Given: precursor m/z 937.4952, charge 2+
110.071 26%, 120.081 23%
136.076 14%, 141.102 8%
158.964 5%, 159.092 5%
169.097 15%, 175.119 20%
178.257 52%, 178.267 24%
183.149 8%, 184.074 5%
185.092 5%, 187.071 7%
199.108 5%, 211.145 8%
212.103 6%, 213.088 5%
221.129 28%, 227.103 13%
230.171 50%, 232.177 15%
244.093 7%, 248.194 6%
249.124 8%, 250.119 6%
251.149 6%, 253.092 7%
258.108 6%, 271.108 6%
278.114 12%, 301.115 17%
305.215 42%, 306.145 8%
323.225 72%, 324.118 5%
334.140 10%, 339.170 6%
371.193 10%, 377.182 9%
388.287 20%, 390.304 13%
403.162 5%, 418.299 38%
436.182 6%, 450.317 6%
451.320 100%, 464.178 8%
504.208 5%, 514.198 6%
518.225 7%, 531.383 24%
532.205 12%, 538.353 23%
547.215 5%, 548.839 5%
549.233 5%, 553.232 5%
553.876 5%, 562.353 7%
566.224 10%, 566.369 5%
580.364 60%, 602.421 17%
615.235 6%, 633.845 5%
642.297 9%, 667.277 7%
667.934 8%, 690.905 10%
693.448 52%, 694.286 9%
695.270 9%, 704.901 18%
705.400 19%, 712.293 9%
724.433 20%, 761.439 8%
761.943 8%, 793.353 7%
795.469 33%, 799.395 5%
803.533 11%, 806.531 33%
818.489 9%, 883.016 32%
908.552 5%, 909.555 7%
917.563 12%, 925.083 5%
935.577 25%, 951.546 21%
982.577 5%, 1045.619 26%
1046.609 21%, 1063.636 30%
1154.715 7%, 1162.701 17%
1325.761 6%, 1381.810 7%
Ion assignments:
Imm-F 120.081
Imm-Y 136.076
a2 221.129
b2 249.124
int GEN 301.115
cleaved tag 305.215
b3 306.145
int FGE 334.140
int QEL 371.193
int NYV 377.182
y1 451.320
int GENY 464.178
b5-NH3 532.205
b5 549.233
y2-H2O 562.353
y2 580.364
y3 693.448
b6-H2O 694.286
b6-NH3 695.270
b6 712.293
b7-H2O 793.353
y4 806.531
y5-H2O 917.563
y5 935.577
y6-H2O 1045.619
y6-NH3 1046.609
y6 1063.636
y7 1162.701
y8 1325.761
Ranked matches:
1. TFGENYVQELLEK(tmtpro), very strong, 99%
PTMs: a TMTpro tag on K13
Molecular formula: C79[13C]7H133N17[15N]2O27
Precursor mass error: -1.9 ppm
Matched intensity: 41%
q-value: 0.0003
Source protein: Pyridoxal phosphate homeostasis protein (Plpbp, Q9Z2Y8)
Protein positions: 64-76
Neutral mass: 1872.976 Da
Stretches of unproven order: T1-F2, E4-N5

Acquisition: Organism: Mus musculus. The sample: material: heart. The enzyme used for digestion was trypsin. Acquired on Orbitrap Fusion Lumos with HCD.